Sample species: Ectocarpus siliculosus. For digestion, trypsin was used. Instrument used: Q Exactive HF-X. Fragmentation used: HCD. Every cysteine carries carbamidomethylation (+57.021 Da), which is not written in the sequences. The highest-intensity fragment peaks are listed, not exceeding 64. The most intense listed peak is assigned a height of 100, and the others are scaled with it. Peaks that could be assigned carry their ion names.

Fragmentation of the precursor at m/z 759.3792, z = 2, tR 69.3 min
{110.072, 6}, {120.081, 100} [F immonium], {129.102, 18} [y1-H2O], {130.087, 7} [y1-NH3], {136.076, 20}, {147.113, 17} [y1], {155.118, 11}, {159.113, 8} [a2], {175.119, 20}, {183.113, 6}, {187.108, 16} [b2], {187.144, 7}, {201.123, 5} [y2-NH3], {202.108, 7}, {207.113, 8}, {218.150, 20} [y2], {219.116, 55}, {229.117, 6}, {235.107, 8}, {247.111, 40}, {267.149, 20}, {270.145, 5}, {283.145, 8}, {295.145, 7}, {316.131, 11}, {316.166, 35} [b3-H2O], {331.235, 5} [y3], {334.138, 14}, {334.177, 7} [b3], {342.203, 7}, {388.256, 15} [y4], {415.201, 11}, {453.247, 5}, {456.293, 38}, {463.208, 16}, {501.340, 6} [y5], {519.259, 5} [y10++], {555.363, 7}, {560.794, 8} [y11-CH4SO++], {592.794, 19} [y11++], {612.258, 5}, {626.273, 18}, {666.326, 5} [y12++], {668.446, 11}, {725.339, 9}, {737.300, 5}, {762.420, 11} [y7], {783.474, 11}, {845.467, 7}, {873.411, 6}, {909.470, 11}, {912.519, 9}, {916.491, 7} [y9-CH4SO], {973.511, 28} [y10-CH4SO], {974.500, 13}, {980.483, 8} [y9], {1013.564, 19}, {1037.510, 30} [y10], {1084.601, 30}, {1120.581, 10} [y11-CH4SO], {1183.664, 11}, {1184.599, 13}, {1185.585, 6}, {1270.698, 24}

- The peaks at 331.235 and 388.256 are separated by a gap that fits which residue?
  Difference 57.021, in line with glycine (G) (residue mass 57.021).

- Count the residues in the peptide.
  14 residues.

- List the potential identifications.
  VSFFGAM[+15.9949]NM[+15.9949]LGLAK [secure]
Another precursor seems to contribute: M[+15.9949]VSVATEDLVPALR (2+), giving y1 175.119, b2 247.111, y4 456.293, y5 555.363, y6 668.446, y7 783.474, y8 912.519, y9 1013.564, y10 1084.601, y11 1183.664, y12 1270.698